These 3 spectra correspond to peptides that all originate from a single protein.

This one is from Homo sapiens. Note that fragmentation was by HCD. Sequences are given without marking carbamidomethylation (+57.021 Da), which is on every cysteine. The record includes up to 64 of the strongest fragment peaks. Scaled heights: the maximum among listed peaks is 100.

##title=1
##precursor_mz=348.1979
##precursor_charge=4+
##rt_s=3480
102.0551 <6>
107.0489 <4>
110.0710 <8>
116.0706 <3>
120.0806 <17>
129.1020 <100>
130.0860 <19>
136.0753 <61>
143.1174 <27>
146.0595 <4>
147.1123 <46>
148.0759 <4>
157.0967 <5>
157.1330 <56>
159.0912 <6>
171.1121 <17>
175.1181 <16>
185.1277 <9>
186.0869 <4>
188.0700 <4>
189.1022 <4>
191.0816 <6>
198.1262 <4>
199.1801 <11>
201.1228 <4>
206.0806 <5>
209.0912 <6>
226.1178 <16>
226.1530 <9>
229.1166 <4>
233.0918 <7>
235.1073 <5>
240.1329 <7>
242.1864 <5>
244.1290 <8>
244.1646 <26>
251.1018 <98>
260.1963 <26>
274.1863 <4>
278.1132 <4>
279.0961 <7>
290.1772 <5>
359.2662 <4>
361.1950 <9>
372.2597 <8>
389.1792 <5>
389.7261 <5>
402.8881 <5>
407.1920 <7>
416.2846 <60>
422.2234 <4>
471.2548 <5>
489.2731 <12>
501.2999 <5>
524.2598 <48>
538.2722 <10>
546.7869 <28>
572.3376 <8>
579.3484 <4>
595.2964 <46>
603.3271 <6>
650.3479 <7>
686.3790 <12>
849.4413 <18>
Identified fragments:
* 102.0551 = immonium E
* 129.1020 = y1-H2O
* 130.0860 = y1-NH3
* 136.0753 = immonium Y
* 147.1123 = y1
* 157.1330 = a2
* 185.1277 = b2
* 226.1530 = y2-H2O
* 244.1646 = y2
* 372.2597 = y3
* 407.1920 = int(DKY)
* 489.2731 = y8(2+)
* 501.2999 = y4
* 538.2722 = y9-NH3(2+)
* 546.7869 = y9(2+)
* 572.3376 = y5
* 603.3271 = y10(2+)
* 686.3790 = y6
* 849.4413 = y7
Candidates, best first:
  ALLDKYNAEKPK (99%)

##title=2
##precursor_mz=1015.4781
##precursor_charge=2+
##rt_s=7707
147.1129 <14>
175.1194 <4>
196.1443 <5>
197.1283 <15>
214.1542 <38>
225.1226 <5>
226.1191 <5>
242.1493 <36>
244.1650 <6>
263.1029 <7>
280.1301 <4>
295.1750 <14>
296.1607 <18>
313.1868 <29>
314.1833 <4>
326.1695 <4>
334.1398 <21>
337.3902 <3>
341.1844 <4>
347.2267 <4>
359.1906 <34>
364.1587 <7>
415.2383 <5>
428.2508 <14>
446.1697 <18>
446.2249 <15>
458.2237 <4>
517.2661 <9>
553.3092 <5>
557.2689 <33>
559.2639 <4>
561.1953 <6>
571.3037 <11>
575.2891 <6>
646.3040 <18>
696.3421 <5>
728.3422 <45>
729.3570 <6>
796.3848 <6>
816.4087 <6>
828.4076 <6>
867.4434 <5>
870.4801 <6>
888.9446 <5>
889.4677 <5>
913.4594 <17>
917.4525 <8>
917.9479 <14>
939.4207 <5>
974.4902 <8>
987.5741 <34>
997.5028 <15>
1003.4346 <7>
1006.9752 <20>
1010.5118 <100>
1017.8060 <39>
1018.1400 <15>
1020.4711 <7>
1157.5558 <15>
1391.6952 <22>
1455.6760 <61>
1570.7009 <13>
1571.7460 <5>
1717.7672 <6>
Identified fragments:
* 147.1129 = y1
* 214.1542 = a2
* 225.1226 = b2-NH3
* 242.1493 = b2
* 263.1029 = int(FD)
* 295.1750 = b3-H2O
* 296.1607 = b3-NH3
* 313.1868 = b3
* 334.1398 = int(AFD)
* 341.1844 = y3-H2O
* 359.1906 = y3
* 446.1697 = int(PSNM[Oxidation])
* 446.2249 = y4
* 517.2661 = y5
* 557.2689 = b5-H2O
* 575.2891 = b5
* 646.3040 = y6
* 696.3421 = y14-CH4SO(2+)
* 728.3422 = y14(2+)
* 816.4087 = y8
* 913.4594 = y9
* 1006.9752 = precursor-NH3(2+)
* 1010.5118 = y10
* 1157.5558 = y11
* 1455.6760 = y14
* 1570.7009 = y15
* 1717.7672 = y16
Candidates, best first:
  QIAFDPSNM[Oxidation]PPGIEASPDK (99%)

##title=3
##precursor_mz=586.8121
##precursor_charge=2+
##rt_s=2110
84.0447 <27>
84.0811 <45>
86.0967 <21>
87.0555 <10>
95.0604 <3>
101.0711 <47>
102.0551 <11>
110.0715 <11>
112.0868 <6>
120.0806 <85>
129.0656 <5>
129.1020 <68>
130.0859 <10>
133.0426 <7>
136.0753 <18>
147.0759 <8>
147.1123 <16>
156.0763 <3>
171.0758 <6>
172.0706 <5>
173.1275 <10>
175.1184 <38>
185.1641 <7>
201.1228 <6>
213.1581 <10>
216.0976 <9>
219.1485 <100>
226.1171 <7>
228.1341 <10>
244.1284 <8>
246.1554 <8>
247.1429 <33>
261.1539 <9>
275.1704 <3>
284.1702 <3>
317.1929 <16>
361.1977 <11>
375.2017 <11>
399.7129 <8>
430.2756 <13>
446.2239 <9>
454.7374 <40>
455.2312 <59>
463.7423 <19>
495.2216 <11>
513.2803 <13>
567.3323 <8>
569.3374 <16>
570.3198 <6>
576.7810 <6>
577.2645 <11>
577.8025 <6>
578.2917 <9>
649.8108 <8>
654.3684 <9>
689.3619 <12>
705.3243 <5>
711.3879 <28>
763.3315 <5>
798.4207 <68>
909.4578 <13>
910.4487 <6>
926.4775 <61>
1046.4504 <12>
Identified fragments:
* 84.0447 = immonium Q-NH3
* 86.0967 = immonium L/I
* 101.0711 = immonium Q
* 110.0715 = immonium H
* 112.0868 = immonium R-NH3
* 120.0806 = immonium F
* 175.1184 = y1
* 216.0976 = int(QS)
* 219.1485 = a2
* 228.1341 = int(VQ)
* 246.1554 = y2
* 247.1429 = b2
* 284.1702 = y5(2+)
* 317.1929 = y3
* 375.2017 = b3
* 399.7129 = y8(2+)
* 430.2756 = y4
* 454.7374 = y9-H2O(2+)
* 455.2312 = b9-H2O(2+)
* 463.7423 = y9(2+)
* 513.2803 = y10(2+)
* 567.3323 = y5
* 577.8025 = precursor-H2O(2+)
* 578.2917 = precursor-NH3(2+)
* 654.3684 = y6
* 711.3879 = y7
* 798.4207 = y8
* 909.4578 = b9-H2O
* 926.4775 = y9
Candidates, best first:
  FVQSGSHLAAR (99%)

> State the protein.
Catalase (CAT, P04040).

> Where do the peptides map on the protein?
QIAFDPSNMPPGIEASPDK (331-349), ALLDKYNAEKPK (495-506), FVQSGSHLAAR (512-522).

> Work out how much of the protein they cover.
Residue count: 42 covered of 527 total (8%).